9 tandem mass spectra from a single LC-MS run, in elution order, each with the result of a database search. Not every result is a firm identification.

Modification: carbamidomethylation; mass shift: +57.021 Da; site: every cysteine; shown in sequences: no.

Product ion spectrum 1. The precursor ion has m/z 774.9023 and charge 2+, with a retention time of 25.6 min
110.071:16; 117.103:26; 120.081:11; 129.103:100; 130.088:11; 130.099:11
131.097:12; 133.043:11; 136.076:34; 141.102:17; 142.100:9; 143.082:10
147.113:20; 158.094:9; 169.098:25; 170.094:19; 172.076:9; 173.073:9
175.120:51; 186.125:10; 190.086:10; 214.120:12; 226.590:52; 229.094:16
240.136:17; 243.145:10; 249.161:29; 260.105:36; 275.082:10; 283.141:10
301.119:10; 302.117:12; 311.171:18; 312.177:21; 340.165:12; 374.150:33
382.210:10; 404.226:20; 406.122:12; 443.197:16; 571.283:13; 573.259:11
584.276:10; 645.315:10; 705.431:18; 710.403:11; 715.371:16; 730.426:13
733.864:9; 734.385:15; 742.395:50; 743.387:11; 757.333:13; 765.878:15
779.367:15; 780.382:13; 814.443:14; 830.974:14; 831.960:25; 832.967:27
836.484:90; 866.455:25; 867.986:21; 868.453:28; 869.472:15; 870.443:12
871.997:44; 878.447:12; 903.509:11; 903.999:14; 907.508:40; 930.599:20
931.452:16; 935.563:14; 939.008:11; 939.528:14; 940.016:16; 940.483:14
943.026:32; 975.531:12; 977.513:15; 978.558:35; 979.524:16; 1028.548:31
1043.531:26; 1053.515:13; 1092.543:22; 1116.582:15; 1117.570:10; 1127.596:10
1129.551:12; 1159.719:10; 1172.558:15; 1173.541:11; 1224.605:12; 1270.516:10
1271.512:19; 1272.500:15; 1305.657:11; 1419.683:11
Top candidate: KNNVDVVIM[Oxidation]DTAGR via the M+1 peak
Match confidence: 90%
Calculated monoisotopic mass: 1546.7773 Da
Bond coverage: 8 of 13
Neutral mass: 1547.790 Da (M+1 peak)
Identified fragments: 175.120 y1, 404.226 y4, 779.367 y7, 878.447 y8, 977.513 y9, 1092.543 y10, 1305.657 y12, 1419.683 y13, 243.145 b2, 571.283 b5, 158.094 y1-17, 715.371 y7-64, 814.443 y8-64, 340.165 b3-17, 742.395 parent-64^2, 765.878 parent-17^2

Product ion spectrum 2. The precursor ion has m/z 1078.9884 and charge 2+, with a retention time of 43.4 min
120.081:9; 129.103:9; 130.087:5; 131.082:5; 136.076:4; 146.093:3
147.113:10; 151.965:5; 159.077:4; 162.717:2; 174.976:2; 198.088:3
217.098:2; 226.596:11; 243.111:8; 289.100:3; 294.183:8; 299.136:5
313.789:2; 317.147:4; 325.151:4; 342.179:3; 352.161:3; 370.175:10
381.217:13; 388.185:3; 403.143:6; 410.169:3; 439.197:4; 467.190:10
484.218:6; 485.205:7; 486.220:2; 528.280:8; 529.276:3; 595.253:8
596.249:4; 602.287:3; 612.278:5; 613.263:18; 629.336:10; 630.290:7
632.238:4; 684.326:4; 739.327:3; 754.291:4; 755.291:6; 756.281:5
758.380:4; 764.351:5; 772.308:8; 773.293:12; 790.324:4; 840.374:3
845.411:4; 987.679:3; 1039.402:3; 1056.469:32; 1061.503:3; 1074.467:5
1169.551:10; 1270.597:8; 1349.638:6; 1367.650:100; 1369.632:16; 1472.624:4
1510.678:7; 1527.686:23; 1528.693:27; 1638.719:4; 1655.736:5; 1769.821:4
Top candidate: GTGTANQCPTID[Dehydrated]GGSETFSFK
Match confidence: 85%
Competing matches: something unlisted, 15%
Calculated monoisotopic mass: 2155.9480 Da
Bond coverage: 16 of 20
Neutral mass: 2155.962 Da
Identified fragments: 147.113 y1, 294.183 y2, 381.217 y3, 528.280 y4, 629.336 y5, 758.380 y6, 845.411 y7, 1056.469 y10, 1169.551 y11, 1270.597 y12, 1367.650 y13, 684.326 y13^2, 1527.686 y14, 764.351 y14^2, 1655.736 y15, 1769.821 y16, 159.077 b2, 317.147 b4, 388.185 b5, 630.290 b7, 790.324 b8, 129.103 y1-18, 130.087 y1-17, 1349.638 y13-18, 1510.678 y14-17, 1638.719 y15-17, 198.088 b3-18, 299.136 b4-18, 370.175 b5-18, 484.218 b6-18, 485.205 b6-17, 612.278 b7-18, 613.263 b7-17, 772.308 b8-18, 773.293 b8-17, 131.082 a2, 243.111 NQ internal, 289.100 QC internal, 325.151 ID[Dehydrated]GG internal, 403.143 NQC internal, 120.081 Imm-F, 1528.693 y14 13C

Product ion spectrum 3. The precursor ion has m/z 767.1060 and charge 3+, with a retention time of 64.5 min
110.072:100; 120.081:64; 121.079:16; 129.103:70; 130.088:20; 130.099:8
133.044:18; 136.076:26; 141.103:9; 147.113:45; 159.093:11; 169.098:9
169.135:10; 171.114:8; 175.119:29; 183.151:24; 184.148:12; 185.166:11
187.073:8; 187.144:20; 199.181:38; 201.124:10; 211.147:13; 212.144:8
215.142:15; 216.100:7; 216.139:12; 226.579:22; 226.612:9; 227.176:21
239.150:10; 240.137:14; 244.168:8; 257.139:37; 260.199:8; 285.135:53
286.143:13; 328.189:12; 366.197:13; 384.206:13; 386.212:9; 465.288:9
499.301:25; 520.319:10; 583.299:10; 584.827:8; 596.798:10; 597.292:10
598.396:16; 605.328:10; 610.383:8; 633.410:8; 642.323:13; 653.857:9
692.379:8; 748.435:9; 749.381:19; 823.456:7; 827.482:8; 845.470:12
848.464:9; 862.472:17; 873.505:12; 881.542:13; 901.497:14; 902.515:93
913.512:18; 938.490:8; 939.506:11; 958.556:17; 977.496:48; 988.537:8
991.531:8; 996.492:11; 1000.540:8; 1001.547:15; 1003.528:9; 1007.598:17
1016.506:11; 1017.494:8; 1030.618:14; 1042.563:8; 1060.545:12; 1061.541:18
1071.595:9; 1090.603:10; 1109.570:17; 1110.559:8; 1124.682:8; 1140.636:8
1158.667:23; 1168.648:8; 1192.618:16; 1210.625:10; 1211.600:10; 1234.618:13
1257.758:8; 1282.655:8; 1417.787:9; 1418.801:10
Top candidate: HFVLLSAICVQKPLLEFQR via the M+1 peak
Match confidence: 99%
Calculated monoisotopic mass: 2297.2718 Da
Bond coverage: 11 of 18
Neutral mass: 2298.296 Da (M+1 peak)
Identified fragments: 175.119 y1, 692.379 y5, 902.515 y7, 1030.618 y8, 1158.667 y9, 1257.758 y10, 1417.787 y11, 901.497 y15^2, 1007.598 y17^2, 285.135 b2, 384.206 b3, 610.383 b5, 881.542 b8, 1140.636 b10, 366.197 b3-18, 257.139 a2, 110.072 Imm-H, 120.081 Imm-F, 133.044 Imm-C(cam), 1418.801 y11 13C

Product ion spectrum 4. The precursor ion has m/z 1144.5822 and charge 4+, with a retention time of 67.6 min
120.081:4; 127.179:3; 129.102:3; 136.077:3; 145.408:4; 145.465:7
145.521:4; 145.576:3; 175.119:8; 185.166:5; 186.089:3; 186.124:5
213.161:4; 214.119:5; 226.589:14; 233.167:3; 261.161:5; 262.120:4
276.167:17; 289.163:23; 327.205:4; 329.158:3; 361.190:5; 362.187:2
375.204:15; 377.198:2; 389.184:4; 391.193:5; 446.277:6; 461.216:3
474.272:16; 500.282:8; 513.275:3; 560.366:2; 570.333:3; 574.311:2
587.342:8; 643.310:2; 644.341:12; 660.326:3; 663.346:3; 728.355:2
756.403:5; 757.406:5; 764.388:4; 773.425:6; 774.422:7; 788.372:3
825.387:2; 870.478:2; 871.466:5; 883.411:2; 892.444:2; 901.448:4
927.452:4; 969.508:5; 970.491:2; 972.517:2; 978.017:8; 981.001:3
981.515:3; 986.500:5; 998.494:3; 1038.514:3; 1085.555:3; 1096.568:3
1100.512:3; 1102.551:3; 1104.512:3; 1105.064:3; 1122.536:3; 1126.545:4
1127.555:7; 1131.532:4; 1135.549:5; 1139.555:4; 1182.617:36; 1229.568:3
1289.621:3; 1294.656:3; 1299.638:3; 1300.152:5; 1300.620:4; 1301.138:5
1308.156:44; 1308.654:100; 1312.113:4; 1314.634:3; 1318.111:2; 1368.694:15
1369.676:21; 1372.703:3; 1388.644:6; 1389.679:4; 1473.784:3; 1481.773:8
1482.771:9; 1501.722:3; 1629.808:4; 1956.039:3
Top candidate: SRETVSQTDYEVDLITAFTKLSCLGQQINFEAYTYPVER via the M+3 peak
Match confidence: 80%
Competing matches: something unlisted, 20%
Neutral mass: 4574.300 Da (M+3 peak)
Identified fragments: 175.119 y1, 500.282 y4, 663.346 y5, 764.388 y6, 927.452 y7, 998.494 y8, 1127.555 y9, 1388.644 y11, 1501.722 y12, 1629.808 y13, 660.326 b6, 1135.549 y19-18^2, 643.310 b6-17, 1314.634 b23-17^2, 1139.555 parent-17^4, 120.081 Imm-F, 136.077 Imm-Y

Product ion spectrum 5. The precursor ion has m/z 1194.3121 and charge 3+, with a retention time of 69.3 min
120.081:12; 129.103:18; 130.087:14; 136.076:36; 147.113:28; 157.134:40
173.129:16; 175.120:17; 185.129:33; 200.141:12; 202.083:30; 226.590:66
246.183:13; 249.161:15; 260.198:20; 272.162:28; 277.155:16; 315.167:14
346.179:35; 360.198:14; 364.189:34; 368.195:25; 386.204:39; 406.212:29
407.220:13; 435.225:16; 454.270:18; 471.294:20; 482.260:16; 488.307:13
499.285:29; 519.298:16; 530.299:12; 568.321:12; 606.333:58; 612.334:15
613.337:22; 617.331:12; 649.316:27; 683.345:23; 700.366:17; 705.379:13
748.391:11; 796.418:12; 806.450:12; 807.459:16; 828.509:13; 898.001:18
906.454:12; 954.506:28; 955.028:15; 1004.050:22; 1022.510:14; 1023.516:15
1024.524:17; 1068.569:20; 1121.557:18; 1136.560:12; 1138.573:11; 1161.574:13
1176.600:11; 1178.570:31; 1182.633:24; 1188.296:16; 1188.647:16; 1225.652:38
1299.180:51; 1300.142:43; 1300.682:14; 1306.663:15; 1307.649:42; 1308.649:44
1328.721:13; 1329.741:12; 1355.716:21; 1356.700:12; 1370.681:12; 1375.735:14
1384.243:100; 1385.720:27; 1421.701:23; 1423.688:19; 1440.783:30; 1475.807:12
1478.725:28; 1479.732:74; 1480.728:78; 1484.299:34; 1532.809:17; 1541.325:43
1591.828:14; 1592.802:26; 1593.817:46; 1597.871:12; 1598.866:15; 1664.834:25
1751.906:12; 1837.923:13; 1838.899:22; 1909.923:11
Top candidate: ALSNINSLGLFSNIEVNPRPDEKNEGGIIVEIK via the M+1 peak
Match confidence: 99%
Calculated monoisotopic mass: 3578.8944 Da
Bond coverage: 18 of 32
Neutral mass: 3579.914 Da (M+1 peak)
Identified fragments: 147.113 y1, 260.198 y2, 488.307 y4, 828.509 y8, 1328.721 y12, 954.506 y17^2, 1004.050 y18^2, 1068.569 y19^2, 1225.652 y22^2, 1299.180 y23^2, 1355.716 y24^2, 1384.243 y25^2, 1440.783 y26^2, 1484.299 y27^2, 1541.325 y28^2, 1597.871 y29^2, 185.129 b2, 272.162 b3, 386.204 b4, 499.285 b5, 613.337 b6, 700.366 b7, 129.103 y1-18, 130.087 y1-17, 1375.735 y25-17^2, 1475.807 y27-17^2, 1532.809 y28-17^2, 368.195 b4-18, 482.260 b5-17, 683.345 b7-17, 796.418 b8-17, 157.134 a2, 471.294 a5, 1188.296 parent-17^3, 315.167 LSN internal, 120.081 Imm-F

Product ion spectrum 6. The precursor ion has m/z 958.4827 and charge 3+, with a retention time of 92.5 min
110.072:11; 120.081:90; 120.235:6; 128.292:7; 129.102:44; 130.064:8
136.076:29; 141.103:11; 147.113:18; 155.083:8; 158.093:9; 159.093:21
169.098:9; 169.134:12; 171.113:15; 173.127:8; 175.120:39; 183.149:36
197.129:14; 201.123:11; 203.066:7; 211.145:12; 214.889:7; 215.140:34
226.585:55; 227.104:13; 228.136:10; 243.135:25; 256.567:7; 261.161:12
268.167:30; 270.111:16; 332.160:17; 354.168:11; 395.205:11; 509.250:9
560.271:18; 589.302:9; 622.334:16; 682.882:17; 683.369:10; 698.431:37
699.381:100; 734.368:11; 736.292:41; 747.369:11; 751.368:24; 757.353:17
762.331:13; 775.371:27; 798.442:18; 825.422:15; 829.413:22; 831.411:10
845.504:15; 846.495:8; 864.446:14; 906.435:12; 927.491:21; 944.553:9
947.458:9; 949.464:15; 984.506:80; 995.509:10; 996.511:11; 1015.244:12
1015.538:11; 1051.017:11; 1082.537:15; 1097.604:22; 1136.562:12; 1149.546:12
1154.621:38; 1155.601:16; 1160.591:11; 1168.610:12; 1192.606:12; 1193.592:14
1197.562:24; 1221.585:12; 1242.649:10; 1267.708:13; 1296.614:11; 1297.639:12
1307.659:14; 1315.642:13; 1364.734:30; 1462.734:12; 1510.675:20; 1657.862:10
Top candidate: IESLSVTFHGYDLIVDSMLELNYGR via the M+2 peak
Match confidence: 99%
Calculated monoisotopic mass: 2870.4160 Da
Bond coverage: 11 of 24
Source protein: ABC transporter F family member 1 (ABCF1, Q9FJH6)
Taxon: Arabidopsis thaliana
Neutral mass: 2872.426 Da (M+2 peak)
Identified fragments: 175.120 y1, 395.205 y3, 509.250 y4, 622.334 y5, 751.368 y6, 995.509 y8, 1082.537 y9, 1197.562 y10, 1296.614 y11, 243.135 b2, 1462.734 b13, 158.093 y1-17, 996.511 b9-18, 215.140 a2, 110.072 Imm-H, 120.081 Imm-F, 136.076 Imm-Y

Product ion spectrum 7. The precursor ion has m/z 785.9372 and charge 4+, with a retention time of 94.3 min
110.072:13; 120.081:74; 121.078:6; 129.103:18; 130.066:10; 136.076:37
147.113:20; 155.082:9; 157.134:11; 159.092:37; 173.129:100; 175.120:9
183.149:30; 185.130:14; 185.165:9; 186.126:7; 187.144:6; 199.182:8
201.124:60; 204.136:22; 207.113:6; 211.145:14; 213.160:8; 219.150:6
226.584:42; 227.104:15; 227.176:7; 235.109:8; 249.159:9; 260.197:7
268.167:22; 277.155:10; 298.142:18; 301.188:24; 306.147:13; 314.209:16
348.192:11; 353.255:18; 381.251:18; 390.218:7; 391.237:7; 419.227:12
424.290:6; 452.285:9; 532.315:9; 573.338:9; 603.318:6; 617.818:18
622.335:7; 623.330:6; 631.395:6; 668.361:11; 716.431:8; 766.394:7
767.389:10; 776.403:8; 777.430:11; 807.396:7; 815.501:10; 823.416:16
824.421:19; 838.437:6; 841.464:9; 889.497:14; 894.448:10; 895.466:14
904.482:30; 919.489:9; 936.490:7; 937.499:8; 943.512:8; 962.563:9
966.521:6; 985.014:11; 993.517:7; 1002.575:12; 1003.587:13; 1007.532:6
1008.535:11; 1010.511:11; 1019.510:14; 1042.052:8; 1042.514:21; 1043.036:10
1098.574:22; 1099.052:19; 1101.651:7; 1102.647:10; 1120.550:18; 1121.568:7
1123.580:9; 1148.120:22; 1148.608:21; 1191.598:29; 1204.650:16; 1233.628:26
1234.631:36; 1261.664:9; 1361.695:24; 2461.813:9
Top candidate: SLIAAYLLVLNGYKNVFHLEGGIYTWGK via the M+1 peak
Match confidence: 70%
Competing matches: SLIAAYLLVLN[Deamidated]GYKNVFHLEGGIYTWGK, 15%
Either deamidation, or the instrument picked a heavier isotope.
Source protein: Rhodanese-like domain-containing protein 14, chloroplastic (At4g27700, Q94A65)
Taxon: Arabidopsis thaliana
Neutral mass: 3139.720 Da (M+1 peak)
Identified fragments, taking the likeliest candidate: 147.113 y1, 204.136 y2, 390.218 y3, 824.421 y7, 1010.511 y9, 1123.580 y10, 985.014 y17^2, 1098.574 y19^2, 1148.120 y20^2, 1204.650 y21^2, 895.466 y23^3, 201.124 b2, 314.209 b3, 129.103 y1-18, 186.126 y2-18, 807.396 y7-17, 173.129 a2, 306.147 AAY internal, 348.192 AYL internal, 110.072 Imm-H, 120.081 Imm-F, 136.076 Imm-Y, 159.092 Imm-W

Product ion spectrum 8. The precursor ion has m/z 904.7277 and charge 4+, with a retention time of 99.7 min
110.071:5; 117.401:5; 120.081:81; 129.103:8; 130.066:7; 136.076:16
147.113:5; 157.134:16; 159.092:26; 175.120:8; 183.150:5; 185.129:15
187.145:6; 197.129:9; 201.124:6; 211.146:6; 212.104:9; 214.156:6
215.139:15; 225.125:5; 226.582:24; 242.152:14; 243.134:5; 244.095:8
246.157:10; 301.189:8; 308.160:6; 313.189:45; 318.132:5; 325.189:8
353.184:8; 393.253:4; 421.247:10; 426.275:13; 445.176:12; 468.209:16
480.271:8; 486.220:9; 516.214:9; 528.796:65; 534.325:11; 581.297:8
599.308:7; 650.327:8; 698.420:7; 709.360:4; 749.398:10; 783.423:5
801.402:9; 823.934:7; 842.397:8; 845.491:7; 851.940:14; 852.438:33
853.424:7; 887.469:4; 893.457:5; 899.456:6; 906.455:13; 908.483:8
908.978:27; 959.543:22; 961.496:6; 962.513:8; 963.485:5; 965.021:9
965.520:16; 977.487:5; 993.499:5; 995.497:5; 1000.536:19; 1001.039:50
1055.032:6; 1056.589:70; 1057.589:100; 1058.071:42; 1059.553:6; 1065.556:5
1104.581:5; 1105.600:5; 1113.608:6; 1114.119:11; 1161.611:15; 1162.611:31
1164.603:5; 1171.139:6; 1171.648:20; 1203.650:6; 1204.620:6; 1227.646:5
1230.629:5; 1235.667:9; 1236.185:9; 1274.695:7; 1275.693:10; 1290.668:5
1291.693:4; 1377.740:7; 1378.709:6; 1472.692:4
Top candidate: ALQLPDYPNAN[Deamidated]ELESVLKTIEAFPPIVFAGEAR via the M+2 peak
Match confidence: 30%
Competing matches: ALQLPDYPNANELESVLKTIEAFPPIVFAGEAR via the M+3 peak, 30%; ALQLPDYPN[Deamidated]ANELESVLKTIEAFPPIVFAGEAR via the M+2 peak, 25%
Either deamidation, or the instrument picked a heavier isotope.
Neutral mass: 3614.882 Da (M+2 peak)
Identified fragments, taking the likeliest candidate: 175.120 y1, 246.157 y2, 650.327 y6, 749.398 y7, 959.543 y9, 480.271 y9^2, 1056.589 y10, 528.796 y10^2, 1203.650 y11, 1274.695 y12, 185.129 b2, 313.189 b3, 426.275 b4, 995.497 b9-17, 1161.611 b21-18^2, 157.134 a2, 120.081 Imm-F, 136.076 Imm-Y, 1057.589 y10 13C, 1275.693 y12 13C

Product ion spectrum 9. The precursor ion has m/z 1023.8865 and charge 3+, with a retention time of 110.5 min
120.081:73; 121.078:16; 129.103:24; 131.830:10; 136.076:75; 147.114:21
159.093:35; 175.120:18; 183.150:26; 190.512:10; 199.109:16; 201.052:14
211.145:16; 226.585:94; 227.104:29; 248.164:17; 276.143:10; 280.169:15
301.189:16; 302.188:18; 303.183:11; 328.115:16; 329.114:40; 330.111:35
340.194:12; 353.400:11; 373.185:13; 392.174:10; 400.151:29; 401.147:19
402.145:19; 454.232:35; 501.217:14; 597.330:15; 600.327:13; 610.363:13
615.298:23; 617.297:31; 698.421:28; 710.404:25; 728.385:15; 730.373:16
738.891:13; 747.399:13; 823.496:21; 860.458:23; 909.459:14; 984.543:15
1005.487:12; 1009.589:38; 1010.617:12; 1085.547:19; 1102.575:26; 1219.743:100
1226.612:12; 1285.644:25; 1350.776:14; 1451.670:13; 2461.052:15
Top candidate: GGQPFQLNFLPEINYMPLSVLITTFTK via the M+1 peak
Match confidence: 70%
Competing matches: GGQPFQLNFLPEIN[Deamidated]YMPLSVLITTFTK, 20%
Either deamidation, or the instrument picked a heavier isotope.
Neutral mass: 3068.638 Da (M+1 peak)
Identified fragments, taking the likeliest candidate: 147.114 y1, 248.164 y2, 597.330 y5, 710.404 y6, 823.496 y7, 1009.589 y9, 1219.743 y11, 610.363 y11^2, 1350.776 y12, 615.298 b6, 728.385 b7, 1102.575 b10, 129.103 y1-18, 1085.547 b10-17, 454.232 PEIN internal, 617.297 PEINY internal, 120.081 Imm-F, 136.076 Imm-Y

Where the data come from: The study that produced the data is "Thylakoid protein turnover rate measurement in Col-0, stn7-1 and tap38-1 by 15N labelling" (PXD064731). Origin (species): Arabidopsis thaliana. Thylakoid proteins reduced (TCEP), alkylated (iodoacetamide), trypsin in-solution digest, C18 desalting; nano-LC (Ultimate 3000, PepMap C18) on Orbitrap Exploris 240 with a long acetonitrile gradient; 15N metabolic labelling for turnover. Experimental condition: strain: Col-0; genotype: wild type; treatment: 15N metabolic labelling. Protein cleavage by trypsin. Fragmentation by HCD; spectra measured on Orbitrap Exploris 240.